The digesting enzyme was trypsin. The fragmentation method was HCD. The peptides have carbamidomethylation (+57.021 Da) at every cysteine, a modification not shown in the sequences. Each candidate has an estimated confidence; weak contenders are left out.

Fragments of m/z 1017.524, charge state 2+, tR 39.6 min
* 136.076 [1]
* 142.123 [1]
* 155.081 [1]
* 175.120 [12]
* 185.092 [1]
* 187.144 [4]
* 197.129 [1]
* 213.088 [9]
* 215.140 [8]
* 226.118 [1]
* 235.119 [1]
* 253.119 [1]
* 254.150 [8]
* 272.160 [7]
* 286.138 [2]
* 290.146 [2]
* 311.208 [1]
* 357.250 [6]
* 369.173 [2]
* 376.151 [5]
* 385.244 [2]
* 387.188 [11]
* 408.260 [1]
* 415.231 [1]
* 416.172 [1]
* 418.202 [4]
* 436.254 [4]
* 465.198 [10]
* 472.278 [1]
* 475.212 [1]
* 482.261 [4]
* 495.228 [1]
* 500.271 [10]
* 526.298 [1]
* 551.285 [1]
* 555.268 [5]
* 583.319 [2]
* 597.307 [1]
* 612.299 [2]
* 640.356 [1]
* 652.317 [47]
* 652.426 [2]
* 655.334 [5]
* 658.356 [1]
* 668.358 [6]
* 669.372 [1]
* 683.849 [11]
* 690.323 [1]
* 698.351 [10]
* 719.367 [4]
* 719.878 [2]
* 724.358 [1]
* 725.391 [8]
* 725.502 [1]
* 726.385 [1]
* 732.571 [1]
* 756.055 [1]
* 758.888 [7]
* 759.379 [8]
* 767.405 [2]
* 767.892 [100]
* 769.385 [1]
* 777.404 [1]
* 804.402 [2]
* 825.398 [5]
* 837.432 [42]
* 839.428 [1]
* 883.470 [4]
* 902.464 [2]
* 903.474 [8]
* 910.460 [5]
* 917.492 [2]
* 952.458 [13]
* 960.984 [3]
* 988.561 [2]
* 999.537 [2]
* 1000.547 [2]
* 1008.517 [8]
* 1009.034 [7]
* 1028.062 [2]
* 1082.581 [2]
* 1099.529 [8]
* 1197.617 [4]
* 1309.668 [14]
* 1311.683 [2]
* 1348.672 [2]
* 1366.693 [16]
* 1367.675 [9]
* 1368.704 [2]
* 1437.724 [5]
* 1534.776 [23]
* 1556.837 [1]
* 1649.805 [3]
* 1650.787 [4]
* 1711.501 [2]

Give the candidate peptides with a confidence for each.
#1 ITGLDPAGPLFN(deam)GKPHQDR (prob. 0.99)

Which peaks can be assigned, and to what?
y1 (175.120), y2 (290.146), y3 (418.202), y4 (555.268), y5 (652.317), y7 (837.432), y8 (952.458), y9 (1099.529), y11 (1309.668), y11²⁺ (655.334), y12 (1366.693), y12²⁺ (683.849), y13 (1437.724), y13²⁺ (719.367), y14 (1534.776), y14²⁺ (767.892), y15 (1649.805), y15²⁺ (825.398), y17²⁺ (910.460), y18²⁺ (960.984), b2 (215.140), b3 (272.160), b4 (385.244), b5 (500.271), b7 (668.358), b8 (725.391), b11 (1082.581), b12 (1197.617), y12-H2O (1348.672), y14-H2O²⁺ (758.888), y14-NH3²⁺ (759.379), b2-H2O (197.129), b3-H2O (254.150), b5-H2O (482.261), a2 (187.144), a4 (357.250), a5 (472.278), precursor-H2O²⁺ (1008.517), int. GP (155.081), int. DP-CO (185.092), int. DP (213.088), int. PAG (226.118), int. PH (235.119), int. GLD (286.138), int. TGLD (387.188), int. GPLF (415.231), int. PAGPL (436.254), int. PLFN(deam)GK (658.356)

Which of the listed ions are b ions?
b2, b3, b4, b5, b7, b8, b11 and b12.

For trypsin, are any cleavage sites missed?
No site was missed.

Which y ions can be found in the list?
y1, y2, y3, y4, y5, y7, y8, y9, y11, y12, y13, y14, y15, y17 and y18.